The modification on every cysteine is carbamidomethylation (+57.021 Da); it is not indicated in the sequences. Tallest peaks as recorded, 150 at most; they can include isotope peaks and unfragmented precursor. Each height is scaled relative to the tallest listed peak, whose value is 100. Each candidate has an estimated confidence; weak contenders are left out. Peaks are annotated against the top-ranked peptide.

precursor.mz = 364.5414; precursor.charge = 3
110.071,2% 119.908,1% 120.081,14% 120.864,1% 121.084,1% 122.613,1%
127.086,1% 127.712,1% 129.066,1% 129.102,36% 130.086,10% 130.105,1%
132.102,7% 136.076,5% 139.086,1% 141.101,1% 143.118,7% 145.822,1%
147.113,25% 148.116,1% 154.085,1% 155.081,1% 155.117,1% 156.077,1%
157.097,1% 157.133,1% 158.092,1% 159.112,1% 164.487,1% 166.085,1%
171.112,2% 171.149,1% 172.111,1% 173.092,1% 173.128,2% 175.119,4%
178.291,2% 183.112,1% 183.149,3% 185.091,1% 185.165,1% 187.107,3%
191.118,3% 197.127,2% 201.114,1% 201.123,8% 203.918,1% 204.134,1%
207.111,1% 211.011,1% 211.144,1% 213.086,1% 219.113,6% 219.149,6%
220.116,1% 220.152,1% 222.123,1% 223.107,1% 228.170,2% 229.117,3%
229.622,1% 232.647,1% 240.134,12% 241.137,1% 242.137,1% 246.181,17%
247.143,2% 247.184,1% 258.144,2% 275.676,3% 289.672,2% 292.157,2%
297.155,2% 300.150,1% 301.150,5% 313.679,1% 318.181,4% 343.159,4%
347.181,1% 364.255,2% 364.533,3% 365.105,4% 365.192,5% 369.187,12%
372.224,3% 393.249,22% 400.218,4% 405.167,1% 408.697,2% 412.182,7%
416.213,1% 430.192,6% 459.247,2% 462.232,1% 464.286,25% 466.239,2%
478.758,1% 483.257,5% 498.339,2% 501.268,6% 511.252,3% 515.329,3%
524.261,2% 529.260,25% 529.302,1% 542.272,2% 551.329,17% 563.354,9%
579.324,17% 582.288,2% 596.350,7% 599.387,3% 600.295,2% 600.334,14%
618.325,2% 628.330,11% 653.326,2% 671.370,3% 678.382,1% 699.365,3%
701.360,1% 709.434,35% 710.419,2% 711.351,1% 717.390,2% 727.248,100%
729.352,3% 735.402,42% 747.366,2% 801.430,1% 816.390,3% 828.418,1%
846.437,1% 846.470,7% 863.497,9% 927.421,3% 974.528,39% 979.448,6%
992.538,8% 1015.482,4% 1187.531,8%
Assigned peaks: 147.113 -> y1 +K; 246.181 -> y2 +V; 393.249 -> y3 +F; 197.127 -> y3++; 464.286 -> y4 +A; 232.647 -> y4++; 563.354 -> y5 +V; 678.382 -> y6 +D; 735.402 -> y7 +G; 863.497 -> y8 +K; 992.538 -> y9 +E; 229.117 -> b2 +VE; 529.260 -> b5 +KGD; 628.330 -> b6 +V; 699.365 -> b7 +A; 846.437 -> b8 +F; 129.102 -> y1-H2O; 130.086 -> y1-NH3; 228.170 -> y2-H2O; 717.390 -> y7-H2O; 846.470 -> y8-NH3; 974.528 -> y9-H2O; 511.252 -> b5-H2O; 828.418 -> b8-H2O; 201.123 -> a2; 501.268 -> a5; 600.334 -> a6; 671.370 -> a7; 301.150 -> internal KGD; 318.181 -> internal VAF; 343.159 -> internal GDVA; 400.218 -> internal KGDV; 430.192 -> internal EKGD; 120.081 -> Imm-F; 121.084 -> Imm-F M+1; 130.105 -> y1-H2O M+1; 148.116 -> y1 M+1; 247.184 -> y2 M+1
Leading candidate: VEKGDVAFVK [confident]
Mods: none | Elemental formula: C50H82N12O15 | Precursor mass error: +0.1 ppm | Intensity explained: 49% | Bond coverage: 9 of 9 | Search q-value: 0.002 | Residues the ladder does not order: none

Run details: In terms of species, the sample is from Mus musculus. Conditions of this sample: material: CD4+ effector T cells; extract: Strep-Tactin affinity purification of PD-1 complexes. Enzyme used for proteolysis: trypsin. Acquisition instrument: Orbitrap Fusion Lumos. Note that fragments of known charge are reported as if singly charged.